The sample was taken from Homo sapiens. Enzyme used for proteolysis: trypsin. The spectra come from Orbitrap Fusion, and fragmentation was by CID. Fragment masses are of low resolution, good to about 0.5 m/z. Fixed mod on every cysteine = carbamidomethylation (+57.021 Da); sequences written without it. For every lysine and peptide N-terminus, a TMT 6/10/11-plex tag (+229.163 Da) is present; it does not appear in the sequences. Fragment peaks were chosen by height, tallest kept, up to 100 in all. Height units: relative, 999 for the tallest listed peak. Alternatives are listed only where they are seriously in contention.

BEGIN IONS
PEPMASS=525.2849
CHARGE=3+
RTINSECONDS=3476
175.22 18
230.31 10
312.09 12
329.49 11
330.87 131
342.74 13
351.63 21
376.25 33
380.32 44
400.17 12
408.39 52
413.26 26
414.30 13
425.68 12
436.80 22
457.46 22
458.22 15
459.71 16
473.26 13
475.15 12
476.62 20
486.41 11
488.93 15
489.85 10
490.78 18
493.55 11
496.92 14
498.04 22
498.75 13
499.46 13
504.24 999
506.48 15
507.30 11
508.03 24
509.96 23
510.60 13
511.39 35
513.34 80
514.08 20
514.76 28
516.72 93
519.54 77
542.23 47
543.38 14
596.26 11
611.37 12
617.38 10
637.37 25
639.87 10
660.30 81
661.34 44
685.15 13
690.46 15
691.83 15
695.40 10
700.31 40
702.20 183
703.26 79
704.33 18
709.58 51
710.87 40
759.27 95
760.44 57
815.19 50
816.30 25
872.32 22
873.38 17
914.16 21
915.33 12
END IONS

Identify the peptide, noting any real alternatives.
VALM(ox)VLCETHR
Confidence: 99%

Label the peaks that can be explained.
[(702.20, "y5"), (330.87, "b4²⁺"), (759.27, "b5"), (516.72, "b7²⁺"), (660.30, "b4"), (513.34, "b3"), (703.26, "y5 isotope"), (760.44, "b5 isotope"), (408.39, "y6²⁺"), (815.19, "y6"), (542.23, "y4"), (661.34, "b4 isotope"), (380.32, "b5²⁺"), (700.31, "b10²⁺"), (413.26, "y3"), (816.30, "y6 isotope"), (872.32, "b6"), (436.80, "b6²⁺"), (351.63, "y5²⁺"), (543.38, "y4 isotope")]

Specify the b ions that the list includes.
b3, b4, b5, b6, b7 and b10.

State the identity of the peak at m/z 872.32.
That peak, m/z 872.32, is b6: the first 6 residues (VALMVL), charge 1+.